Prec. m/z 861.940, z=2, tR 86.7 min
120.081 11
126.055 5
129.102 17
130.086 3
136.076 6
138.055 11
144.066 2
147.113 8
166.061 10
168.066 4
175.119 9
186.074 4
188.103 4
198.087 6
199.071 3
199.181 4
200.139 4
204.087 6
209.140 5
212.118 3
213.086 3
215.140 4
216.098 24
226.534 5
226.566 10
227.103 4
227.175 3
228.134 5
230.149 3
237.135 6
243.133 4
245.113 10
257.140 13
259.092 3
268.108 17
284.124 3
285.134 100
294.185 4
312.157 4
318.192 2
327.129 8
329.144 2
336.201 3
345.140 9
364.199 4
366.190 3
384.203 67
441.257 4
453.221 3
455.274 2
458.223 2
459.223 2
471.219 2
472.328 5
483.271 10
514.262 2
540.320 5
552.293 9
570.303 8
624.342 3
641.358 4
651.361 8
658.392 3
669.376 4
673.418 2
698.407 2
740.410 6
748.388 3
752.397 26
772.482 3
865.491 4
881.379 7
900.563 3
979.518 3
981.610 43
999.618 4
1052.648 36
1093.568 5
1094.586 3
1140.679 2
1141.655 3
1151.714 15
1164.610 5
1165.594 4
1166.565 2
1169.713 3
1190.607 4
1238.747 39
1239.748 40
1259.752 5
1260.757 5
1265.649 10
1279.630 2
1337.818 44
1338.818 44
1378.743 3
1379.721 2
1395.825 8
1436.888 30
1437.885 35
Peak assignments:
- 120.081: F immonium
- 129.102: y1-18
- 130.086: y1-17
- 147.113: y1
- 188.103: a2
- 198.087: b2-18
- 199.071: b2-17
- 216.098: b2
- 294.185: y2
- 327.129: b3-18
- 345.140: b3
- 441.257: y3
- 458.223: b4
- 540.320: y4
- 752.397: y6
- 865.491: y7
- 979.518: y8
- 1093.568: y9
- 1164.610: y10
- 1265.649: y11
- 1378.743: y12
Sequences that fit: {"NTEITANNIPDVFFK": "probable, 90%"}
Modifications: none | Formula: C78H119N19O25 | Matched intensity: 17% | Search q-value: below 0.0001 | From protein: CRISPR-associated protein, Cmr1 family (Ferpe_1537, H9UDL2) | Protein's organism: Fervidobacterium pennivorans

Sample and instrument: The sample originates from Fervidobacterium pennivorans DSM 9078. Recorded for this sample: strain: DSM 9078; genome: CP003260. Digestion enzyme: trypsin. What were the spectra measured on? Orbitrap Exploris 480.